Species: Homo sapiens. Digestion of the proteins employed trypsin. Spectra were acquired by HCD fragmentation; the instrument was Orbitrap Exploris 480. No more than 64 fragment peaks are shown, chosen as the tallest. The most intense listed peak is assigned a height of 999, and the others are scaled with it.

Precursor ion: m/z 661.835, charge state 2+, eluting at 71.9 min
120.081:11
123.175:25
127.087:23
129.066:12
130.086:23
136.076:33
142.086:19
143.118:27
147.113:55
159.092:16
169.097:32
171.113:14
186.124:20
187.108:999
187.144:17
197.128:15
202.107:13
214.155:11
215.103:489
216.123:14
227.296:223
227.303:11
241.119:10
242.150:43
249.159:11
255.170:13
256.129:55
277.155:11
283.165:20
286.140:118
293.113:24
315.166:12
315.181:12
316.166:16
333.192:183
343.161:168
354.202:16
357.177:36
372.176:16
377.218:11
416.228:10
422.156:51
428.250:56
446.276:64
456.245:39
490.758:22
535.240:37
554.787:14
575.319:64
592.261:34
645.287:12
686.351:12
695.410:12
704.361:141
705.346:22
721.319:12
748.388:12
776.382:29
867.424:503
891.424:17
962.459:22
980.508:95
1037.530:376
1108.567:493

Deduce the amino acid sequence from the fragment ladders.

Given a precursor m/z of 661.835 and a charge of 2+, the neutral mass equals 1321.655 Da.

y-ion ladder, read starting at the C-terminus, from H2O plus a proton (19.018):
y1 147.113: +128.095 = K
y2 333.192: +186.079 = W
y3 446.276: +113.084 = L/I
y4 575.319: +129.043 = E
y5 704.361: +129.042 = E
y6 867.424: +163.063 = Y
y7 980.508: +113.084 = L/I
y8 1037.530: +57.022 = G
y9 1108.567: +71.037 = A
How far from the last y ion to MH+? 214.10 = tentatively D + V, order unknown

b series, reading in from the N-terminus, initial value a proton (1.007):
b2 215.103: +214.096 = tentatively D + V, order unknown
b3 286.140: +71.037 = A
b4 343.161: +57.021 = G
b5 456.245: +113.084 = L/I

Partial sequence: {214.096}AGLYEELWK. Each L may be isoleucine.

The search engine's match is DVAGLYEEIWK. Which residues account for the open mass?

Gap 214.096 -> DV (214.095)
Peptide mass: 1321.655 Da (calculated).

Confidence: secure
Peak labels:
ion	m/z
y1+	147.113
y2+	333.192
y3+	446.276
y4+	575.319
y5+	704.361
y6+	867.424
y7+	980.508
y7++	490.758
y8+	1037.530
y9+	1108.567
y9++	554.787
b2+	215.103
b3+	286.140
b4+	343.161
b5+	456.245
y1-NH3+	130.086
y2-H2O+	315.181
y2-NH3+	316.166
y5-H2O+	686.351
a2+	187.108
a4+	315.166
a5+	428.250
int(AG)	129.066
int(VA-CO)	143.118
int(VA)	171.113
int(AGL)	242.150
int(LY-CO)	249.159
int(LY)	277.155
int(YE)	293.113
int(EEI)	372.176
int(YEE)	422.156
int(LYEE)	535.240
Imm-Y	136.076
Imm-W	159.092